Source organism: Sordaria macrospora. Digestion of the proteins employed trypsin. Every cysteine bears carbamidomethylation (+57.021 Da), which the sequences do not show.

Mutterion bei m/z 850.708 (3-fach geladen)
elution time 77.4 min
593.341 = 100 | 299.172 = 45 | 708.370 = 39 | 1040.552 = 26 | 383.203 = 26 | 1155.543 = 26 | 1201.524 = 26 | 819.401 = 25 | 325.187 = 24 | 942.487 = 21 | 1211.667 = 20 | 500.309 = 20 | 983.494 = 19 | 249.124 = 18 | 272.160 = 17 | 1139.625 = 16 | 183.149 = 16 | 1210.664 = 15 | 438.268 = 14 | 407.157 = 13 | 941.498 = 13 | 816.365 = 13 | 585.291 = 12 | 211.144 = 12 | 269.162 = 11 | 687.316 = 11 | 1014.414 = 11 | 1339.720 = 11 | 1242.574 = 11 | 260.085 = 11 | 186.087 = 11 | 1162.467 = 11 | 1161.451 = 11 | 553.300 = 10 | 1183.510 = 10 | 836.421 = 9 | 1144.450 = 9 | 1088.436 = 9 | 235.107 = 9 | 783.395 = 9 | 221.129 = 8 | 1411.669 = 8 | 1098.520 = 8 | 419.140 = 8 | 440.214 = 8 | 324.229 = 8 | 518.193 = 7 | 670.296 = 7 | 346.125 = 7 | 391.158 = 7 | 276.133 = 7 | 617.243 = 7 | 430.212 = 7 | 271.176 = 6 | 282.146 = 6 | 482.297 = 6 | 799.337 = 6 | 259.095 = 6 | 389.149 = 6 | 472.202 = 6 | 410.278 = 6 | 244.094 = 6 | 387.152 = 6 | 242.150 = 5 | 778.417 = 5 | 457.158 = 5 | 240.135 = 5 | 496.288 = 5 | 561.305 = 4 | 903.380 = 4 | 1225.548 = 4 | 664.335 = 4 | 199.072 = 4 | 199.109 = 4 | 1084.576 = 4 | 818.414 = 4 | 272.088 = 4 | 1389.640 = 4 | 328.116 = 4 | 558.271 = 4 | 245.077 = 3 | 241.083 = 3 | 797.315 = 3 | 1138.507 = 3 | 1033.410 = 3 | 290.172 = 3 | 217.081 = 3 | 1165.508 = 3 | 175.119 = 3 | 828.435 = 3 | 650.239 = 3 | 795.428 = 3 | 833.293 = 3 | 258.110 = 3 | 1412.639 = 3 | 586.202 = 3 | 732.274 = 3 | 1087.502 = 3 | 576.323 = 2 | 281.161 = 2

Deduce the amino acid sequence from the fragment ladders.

Charge 3+ and m/z 850.708 put the neutral mass of the precursor at 2549.102 Da.

y fragments, read from the C-terminus, starting with one water and one proton (19.018):
y2 269.162: +250.144 = perhaps H + L/I (order unknown)
y3 383.203: +114.041 = N
y4 496.288: +113.085 = L/I
y5 593.341: +97.053 = P
y6 708.370: +115.029 = D
y7 836.421: +128.051 = Q
y8 983.494: +147.073 = F
y9 1098.520: +115.026 = D
y10 1155.543: +57.023 = G
y11 1242.574: +87.031 = S
y12 1389.640: +147.066 = F
Taking the last y ion from MH+ leaves 1160.47 = a gap that this step does not resolve

The b series is read from the N-terminus and starts from a proton (1.007):
b2 186.087: +185.080 = perhaps A + N, or G + Q (order unknown)
b3 299.172: +113.085 = L/I
b4 430.212: +131.040 = M
b5 558.271: +128.059 = Q
b6 687.316: +129.045 = E
b8 903.380: +216.064 = perhaps D + T, or E + S (order unknown)

The complement of y 1389.640 lies 258.10 from b 903.380: perhaps E + E

These steps get as far as [185.080 Da]LMQE[216.064 Da][258.10 Da]FSGDFQDPLN[250.144 Da], leaving the gaps open. I and L are not distinguished.

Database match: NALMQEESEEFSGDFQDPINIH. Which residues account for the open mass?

185.080: NA, 185.080 by calculation
216.064: ES, 216.075 by calculation
258.10: EE, 258.085 by calculation
250.144: IH, 250.143 by calculation
The whole peptide comes to 2549.102 Da, against 2549.102 measured.

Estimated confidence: 99%
Matched peaks:
183.149  int(PI-CO)
186.087  b2+
199.072  int(ES-H2O)
211.144  int(PI)
217.081  int(ES)
235.107  int(FS)
240.135  y4-NH3++
241.083  int(EE-H2O)
244.094  int(QD)
258.110  int(QE)
259.095  int(EE)
269.162  y2+
271.176  a3+
276.133  int(FQ)
281.161  b3-H2O+
282.146  b3-NH3+
299.172  b3+
325.187  int(PIN)
328.116  int(EES-H2O)
346.125  int(EES)
383.203  y3+
387.152  int(QEE)
389.149  int(MQE)
391.158  int(DFQ)
407.157  int(FSGD)
430.212  b4+
438.268  int(PINI)
440.214  int(DPIN)
496.288  y4+
518.193  int(MQEE)
558.271  b5+
593.341  y5+
687.316  b6+
708.370  y6+
818.414  y7-H2O+
819.401  y7-NH3+
836.421  y7+
903.380  b8+
983.494  y8+
1014.414  b9-H2O+
1098.520  y9+
1138.507  y10-NH3+
1144.450  b10-NH3+
1155.543  y10+
1225.548  y11-NH3+
1242.574  y11+
1389.640  y12+